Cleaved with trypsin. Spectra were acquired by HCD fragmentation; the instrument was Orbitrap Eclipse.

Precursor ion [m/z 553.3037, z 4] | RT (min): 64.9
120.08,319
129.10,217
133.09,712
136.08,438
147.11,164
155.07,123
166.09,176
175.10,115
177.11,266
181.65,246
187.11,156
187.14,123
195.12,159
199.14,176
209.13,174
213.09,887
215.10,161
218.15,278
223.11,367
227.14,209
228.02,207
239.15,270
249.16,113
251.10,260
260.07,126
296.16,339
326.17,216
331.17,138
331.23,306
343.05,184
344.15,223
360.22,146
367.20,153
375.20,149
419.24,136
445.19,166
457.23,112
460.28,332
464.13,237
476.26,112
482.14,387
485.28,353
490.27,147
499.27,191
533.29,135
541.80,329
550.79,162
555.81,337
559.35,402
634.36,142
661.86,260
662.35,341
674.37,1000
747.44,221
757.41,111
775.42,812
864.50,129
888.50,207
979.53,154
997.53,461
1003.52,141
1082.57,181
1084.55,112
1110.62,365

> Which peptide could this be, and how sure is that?
KKFETLSYLPDLTDVELAK
Conf.: 99%

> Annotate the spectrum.
120.08 -> immonium F | 129.10 -> b_2²⁺ | 136.08 -> immonium Y | 147.11 -> y_1 | 187.11 -> int(DV-CO) | 213.09 -> int(PD) | 215.10 -> int(DV) | 218.15 -> y_2 | 223.11 -> int(SY-CO) | 251.10 -> int(SY) | 326.17 -> int(LPD) | 331.23 -> y_3 | 344.15 -> int(DVE) | 445.19 -> int(DLTD) | 460.28 -> y_4 | 490.27 -> b_8-H2O²⁺ | 499.27 -> b_8²⁺ | 550.79 -> y_10²⁺ | 555.81 -> b_9²⁺ | 559.35 -> y_5 | 634.36 -> b_5 | 661.86 -> b_11²⁺ | 662.35 -> b_11²⁺ iso1 | 674.37 -> y_6 | 747.44 -> b_6 | 757.41 -> y_7-H2O | 775.42 -> y_7 | 888.50 -> y_8 | 979.53 -> b_8-H2O | 997.53 -> b_8 | 1003.52 -> y_9 | 1082.57 -> y_10-H2O | 1110.62 -> b_9

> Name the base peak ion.
Peak at m/z 674.37, assigned y_6: the last 6 residues (DVELAK), charge 1+.